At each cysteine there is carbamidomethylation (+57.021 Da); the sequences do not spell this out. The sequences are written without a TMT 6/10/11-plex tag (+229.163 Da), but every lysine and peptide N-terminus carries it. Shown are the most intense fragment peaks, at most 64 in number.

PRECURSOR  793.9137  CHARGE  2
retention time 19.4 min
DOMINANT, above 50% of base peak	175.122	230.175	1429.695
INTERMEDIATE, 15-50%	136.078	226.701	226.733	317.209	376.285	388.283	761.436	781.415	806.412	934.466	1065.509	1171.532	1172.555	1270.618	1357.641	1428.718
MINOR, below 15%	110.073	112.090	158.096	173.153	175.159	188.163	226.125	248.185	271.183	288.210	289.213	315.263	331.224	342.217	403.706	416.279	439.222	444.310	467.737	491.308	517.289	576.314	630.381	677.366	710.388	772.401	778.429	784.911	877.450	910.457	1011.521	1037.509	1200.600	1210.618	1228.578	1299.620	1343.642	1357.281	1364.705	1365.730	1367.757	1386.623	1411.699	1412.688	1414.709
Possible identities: {"SVCTEAGMYAIR": "99%"}
Chemical formula: C64[13C]4H112N17[15N]O21S2 | Share of listed intensity explained: 61% | Bonds covered: 11 of 11 | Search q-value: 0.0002 | From protein: 26S proteasome regulatory subunit 7 homolog A (RPT1A, Q9SSB5) | Taxon: Arabidopsis thaliana
Peak annotations:
- 175.122: y1
- 288.210: y2
- 710.388: y6
- 781.415: y7
- 910.457: y8
- 1011.521: y9
- 1171.532: y10
- 1270.618: y11
- 317.209: b1
- 416.279: b2
- 576.314: b3
- 677.366: b4
- 806.412: b5
- 877.450: b6
- 934.466: b7
- 1065.509: b8
- 1228.578: b9
- 1299.620: b10
- 1412.688: b11
- 158.096: y1-NH3
- 271.183: y2-NH3
- 342.217: y3-NH3
- 289.213: a1
- 388.283: a2
- 1037.509: a8
- 784.911: prec-H2O 2+
- 112.090: imm R-NH3
- 136.078: imm Y
- 230.175: intact tag
- 1172.555: y10 13C

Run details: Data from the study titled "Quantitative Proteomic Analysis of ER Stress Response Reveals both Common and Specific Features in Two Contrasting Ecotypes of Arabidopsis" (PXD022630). Species sampled: Arabidopsis thaliana. Sample conditions: material: whole seedlings. The digestion used trypsin. Mass spectrometer: Q Exactive. Fragmentation method: HCD.